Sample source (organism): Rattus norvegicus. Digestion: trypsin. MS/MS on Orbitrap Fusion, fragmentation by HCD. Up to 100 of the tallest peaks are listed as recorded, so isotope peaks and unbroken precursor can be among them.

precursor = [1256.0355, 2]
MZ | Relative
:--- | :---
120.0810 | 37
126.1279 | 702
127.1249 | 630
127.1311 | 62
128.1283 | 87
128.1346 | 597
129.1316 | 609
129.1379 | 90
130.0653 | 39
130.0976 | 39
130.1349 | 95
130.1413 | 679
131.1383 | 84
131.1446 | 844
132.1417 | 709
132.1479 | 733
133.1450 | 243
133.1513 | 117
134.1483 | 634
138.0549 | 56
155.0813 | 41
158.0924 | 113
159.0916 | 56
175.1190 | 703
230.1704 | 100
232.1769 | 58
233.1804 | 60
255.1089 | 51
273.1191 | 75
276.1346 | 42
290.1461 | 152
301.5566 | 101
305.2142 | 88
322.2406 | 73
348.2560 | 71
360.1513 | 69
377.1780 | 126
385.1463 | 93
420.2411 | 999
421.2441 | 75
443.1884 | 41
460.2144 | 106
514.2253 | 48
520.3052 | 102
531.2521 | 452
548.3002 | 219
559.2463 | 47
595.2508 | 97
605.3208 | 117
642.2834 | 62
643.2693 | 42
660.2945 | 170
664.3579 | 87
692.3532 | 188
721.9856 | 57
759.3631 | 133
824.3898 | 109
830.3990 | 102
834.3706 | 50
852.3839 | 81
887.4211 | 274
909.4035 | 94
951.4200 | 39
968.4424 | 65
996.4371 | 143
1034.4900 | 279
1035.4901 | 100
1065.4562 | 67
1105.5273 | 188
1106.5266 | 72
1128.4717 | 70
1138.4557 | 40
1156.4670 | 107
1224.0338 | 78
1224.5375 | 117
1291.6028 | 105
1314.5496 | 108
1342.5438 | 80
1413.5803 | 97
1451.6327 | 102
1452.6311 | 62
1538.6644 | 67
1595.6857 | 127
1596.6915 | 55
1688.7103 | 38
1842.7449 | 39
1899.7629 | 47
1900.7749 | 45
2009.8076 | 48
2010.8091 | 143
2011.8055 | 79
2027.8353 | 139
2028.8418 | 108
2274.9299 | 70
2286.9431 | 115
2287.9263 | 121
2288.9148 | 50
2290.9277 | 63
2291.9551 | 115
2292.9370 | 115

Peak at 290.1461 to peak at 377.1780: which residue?
Difference 87.0319, in line with serine (S) (residue mass 87.0320).

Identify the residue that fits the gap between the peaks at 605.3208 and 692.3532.
The residue mass of serine (S) is 87.0320, which matches the gap of 87.0324.

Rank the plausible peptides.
{"(tmtpro)-DQGSC(cam)GSC(cam)WAFGAVEAM(ox)SDR": "secure"}

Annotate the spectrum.
b1 420.2411
reporter ion 131.1446
reporter ion 132.1479
reporter ion 132.1417
y1 175.1190
reporter ion 126.1279
reporter ion 130.1413
reporter ion 134.1483
reporter ion 127.1249
reporter ion 129.1316
reporter ion 128.1346
y5-CH4SO 531.2521
y10-CH4SO 1034.4900
y9-CH4SO 887.4211
reporter ion 133.1450
b2 548.3002
y11-CH4SO 1105.5273
b4 692.3532
y6-CH4SO 660.2945
y2 290.1461
b7 996.4371
y19-CH4SO 2027.8353
y7-CH4SO 759.3631
y15-CH4SO 1595.6857
y3 377.1780
reporter ion 133.1513
b3 605.3208
prec-CH4SO 2+ M+1 1224.5375
y1-NH3 158.0924
a5 824.3898
y19-CH4SO M+1 2028.8418
a9 1314.5496
b8 1156.4670
y4-CH4SO 460.2144
y12-CH4SO 1291.6028
y13-CH4SO 1451.6327
a2 520.3052
y8-CH4SO 830.3990
y10-CH4SO M+1 1035.4901
y5 595.2508
b10 1413.5803
reporter ion 130.1349
b6 909.4035
reporter ion 129.1379
tag ion 305.2142
reporter ion 128.1283
a4 664.3579
reporter ion 131.1383
b5 852.3839
b9 1342.5438
prec-CH4SO 2+ 1224.0338
b1 M+1 421.2441
y2-NH3 273.1191
y11-CH4SO M+1 1106.5266
a8 1128.4717
y3-NH3 360.1513
y14-CH4SO 1538.6644
a7 968.4424
reporter ion 127.1311
y13-CH4SO M+1 1452.6311
imm(W) 159.0916
y15-CH4SO M+1 1596.6915
b5-H2O 834.3706
y18-CH4SO 1899.7629
y18-CH4SO M+1 1900.7749
AFG internal 276.1346
b8-H2O 1138.4557
y17-CH4SO 1842.7449
y9 951.4200
b13 1688.7103
imm(F) 120.0810

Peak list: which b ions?
b1, b2, b3, b4, b5, b6, b7, b8, b9, b10 and b13.

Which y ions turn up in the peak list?
y1, y2, y3, y5 and y9.

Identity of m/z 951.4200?
Assignment for m/z 951.4200: y9, i.e. the last 9 residues (GAVEAMSDR), charge 1+.

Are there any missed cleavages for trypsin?
None.